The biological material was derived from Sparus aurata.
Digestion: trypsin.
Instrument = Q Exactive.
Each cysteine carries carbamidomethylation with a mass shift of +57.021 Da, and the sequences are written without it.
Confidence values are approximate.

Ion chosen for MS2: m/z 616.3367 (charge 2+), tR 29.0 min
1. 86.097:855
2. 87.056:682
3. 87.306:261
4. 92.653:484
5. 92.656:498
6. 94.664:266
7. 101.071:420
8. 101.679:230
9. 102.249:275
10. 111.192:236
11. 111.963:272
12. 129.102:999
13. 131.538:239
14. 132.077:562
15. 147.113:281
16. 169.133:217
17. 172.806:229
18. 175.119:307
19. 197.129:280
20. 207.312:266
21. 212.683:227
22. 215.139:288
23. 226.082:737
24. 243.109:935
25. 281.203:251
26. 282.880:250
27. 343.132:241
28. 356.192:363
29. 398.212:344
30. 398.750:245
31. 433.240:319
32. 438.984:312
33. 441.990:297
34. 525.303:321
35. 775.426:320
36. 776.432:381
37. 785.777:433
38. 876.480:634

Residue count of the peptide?
Number of residues: 11.

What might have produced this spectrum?
NQITTLQSQAK (firm)

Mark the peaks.
86.097  immonium L/I
87.056  a1
101.071  immonium Q
129.102  y1-H2O
147.113  y1
226.082  b2-NH3
243.109  b2
356.192  b3
433.240  y4
775.426  y7
876.480  y8

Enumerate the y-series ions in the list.
y1, y4, y7 and y8.

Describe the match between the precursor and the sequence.
We calculate m/z 616.3357, so the error is +1.6 ppm.

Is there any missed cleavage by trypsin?
No missed sites.

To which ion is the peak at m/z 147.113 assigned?
mz=147.113; ion=y1; description=the last residue (K), charge 1+